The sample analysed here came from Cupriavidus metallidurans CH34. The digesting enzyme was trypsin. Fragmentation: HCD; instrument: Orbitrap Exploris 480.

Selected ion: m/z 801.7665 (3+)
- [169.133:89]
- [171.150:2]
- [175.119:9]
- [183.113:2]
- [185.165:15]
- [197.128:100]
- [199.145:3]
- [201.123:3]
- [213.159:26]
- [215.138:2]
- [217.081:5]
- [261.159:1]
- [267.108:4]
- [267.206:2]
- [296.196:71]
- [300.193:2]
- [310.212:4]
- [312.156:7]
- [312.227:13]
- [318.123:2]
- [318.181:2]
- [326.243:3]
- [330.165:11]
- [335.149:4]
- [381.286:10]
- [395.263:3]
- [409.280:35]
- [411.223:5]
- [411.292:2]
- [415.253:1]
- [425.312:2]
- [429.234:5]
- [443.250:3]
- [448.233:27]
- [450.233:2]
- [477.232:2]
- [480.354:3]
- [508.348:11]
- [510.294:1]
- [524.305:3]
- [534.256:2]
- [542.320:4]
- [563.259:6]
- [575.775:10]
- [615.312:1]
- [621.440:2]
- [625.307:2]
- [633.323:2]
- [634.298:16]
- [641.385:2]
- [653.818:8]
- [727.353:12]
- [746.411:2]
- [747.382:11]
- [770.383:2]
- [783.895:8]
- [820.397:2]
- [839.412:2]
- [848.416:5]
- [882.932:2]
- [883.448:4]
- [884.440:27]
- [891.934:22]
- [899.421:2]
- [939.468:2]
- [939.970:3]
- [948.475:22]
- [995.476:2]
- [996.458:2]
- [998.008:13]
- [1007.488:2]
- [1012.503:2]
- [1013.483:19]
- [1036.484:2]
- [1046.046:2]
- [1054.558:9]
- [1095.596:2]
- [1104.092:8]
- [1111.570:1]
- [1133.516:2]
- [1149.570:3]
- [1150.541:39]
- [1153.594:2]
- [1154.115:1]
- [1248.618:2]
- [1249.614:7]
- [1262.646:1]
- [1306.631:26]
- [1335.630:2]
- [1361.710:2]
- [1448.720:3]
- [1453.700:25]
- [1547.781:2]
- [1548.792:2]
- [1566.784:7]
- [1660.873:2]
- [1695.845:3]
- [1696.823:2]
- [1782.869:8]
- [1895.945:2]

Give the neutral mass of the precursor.
2402.278 Da, from (m/z − 1.00728) × 3.

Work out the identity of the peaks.
169.133 a2; 171.150 internal-VV-CO; 175.119 y1; 183.113 internal-IS-H2O; 185.165 internal-VL-CO; 197.128 b2; 199.145 internal-VV; 201.123 internal-IS; 213.159 internal-VL; 217.081 internal-SE; 261.159 internal-IF; 267.108 internal-HE; 296.196 b3; 300.193 internal-VIS; 312.156 internal-ISE-H2O; 312.227 internal-VVL; 318.123 y2-NH3; 318.181 internal-IFG; 326.243 internal-LVI; 330.165 internal-ISE; 335.149 y2; 381.286 a4; 409.280 b4; 425.312 internal-VLVI; 429.234 internal-VISE; 443.250 internal-ISEI; 448.233 y3; 477.232 internal-SEIF; 480.354 a5; 508.348 b5; 563.259 y4; 575.775 y9++; 625.307 y10++; 634.298 y5; 653.818 y11++; 727.353 y12++; 747.382 y6; 783.895 y13++; 839.412 y14-H2O++; 848.416 y14++; 882.932 y15-H2O++; 884.440 y7; 891.934 y15++; 939.468 y16-H2O++; 939.970 y16-NH3++; 948.475 y16++; 995.476 y8-H2O; 996.458 y8-NH3; 998.008 y17++; 1013.483 y8; 1046.046 y18-NH3++; 1054.558 y18++; 1104.092 y19++; 1133.516 y9-NH3; 1150.541 y9; 1249.614 y10; 1306.631 y11; 1453.700 y12; 1566.784 y13; 1782.869 y15; 1895.945 y16

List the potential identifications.
PVVLVISEIFGVHEHIADIC[Carbamidomethyl]R (confident, 99%)

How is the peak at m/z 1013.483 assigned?
mz=1013.483; ion=y8; description=the last 8 residues (EHIADICR), charge 1+